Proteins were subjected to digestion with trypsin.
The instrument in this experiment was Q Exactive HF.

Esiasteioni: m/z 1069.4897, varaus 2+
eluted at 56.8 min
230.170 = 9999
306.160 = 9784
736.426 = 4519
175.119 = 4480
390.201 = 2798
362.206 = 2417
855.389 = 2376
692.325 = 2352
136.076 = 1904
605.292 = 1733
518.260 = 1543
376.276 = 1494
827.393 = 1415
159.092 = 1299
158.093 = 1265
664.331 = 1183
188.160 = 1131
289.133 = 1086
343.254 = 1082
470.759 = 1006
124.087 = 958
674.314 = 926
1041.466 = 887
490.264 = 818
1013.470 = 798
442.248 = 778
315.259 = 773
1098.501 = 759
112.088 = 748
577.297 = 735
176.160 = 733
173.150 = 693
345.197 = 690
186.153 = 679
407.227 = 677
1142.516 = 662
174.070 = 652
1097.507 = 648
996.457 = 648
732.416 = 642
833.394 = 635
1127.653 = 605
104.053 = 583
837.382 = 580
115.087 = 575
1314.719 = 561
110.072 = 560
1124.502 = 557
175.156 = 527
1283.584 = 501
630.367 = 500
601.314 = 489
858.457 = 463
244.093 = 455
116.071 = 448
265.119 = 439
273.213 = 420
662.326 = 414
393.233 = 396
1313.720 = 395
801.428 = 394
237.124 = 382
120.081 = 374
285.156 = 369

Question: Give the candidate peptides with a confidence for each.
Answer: [TMT6plex]-C[Carbamidomethyl]QSSYWTYGNIQDMR (prob. 99%)

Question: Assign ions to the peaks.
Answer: [(175.119, "y1"), (306.160, "y2"), (662.326, "y5"), (833.394, "y7"), (996.457, "y8"), (1097.507, "y9"), (1283.584, "y10"), (390.201, "b1"), (518.260, "b2"), (605.292, "b3"), (692.325, "b4"), (855.389, "b5"), (1041.466, "b6"), (1142.516, "b7"), (158.093, "y1-NH3"), (289.133, "y2-NH3"), (674.314, "b4-H2O"), (837.382, "b5-H2O"), (1124.502, "b7-H2O"), (362.206, "a1"), (490.264, "a2"), (577.297, "a3"), (664.331, "a4"), (827.393, "a5"), (1013.470, "a6"), (237.124, "int(TY-CO)"), (244.093, "int(QD)"), (265.119, "int(TY)"), (285.156, "int(GNI)"), (104.053, "Imm-M"), (112.088, "Imm-R-NH3"), (136.076, "Imm-Y"), (159.092, "Imm-W"), (230.170, "intact tag"), (1098.501, "y9 M+1")]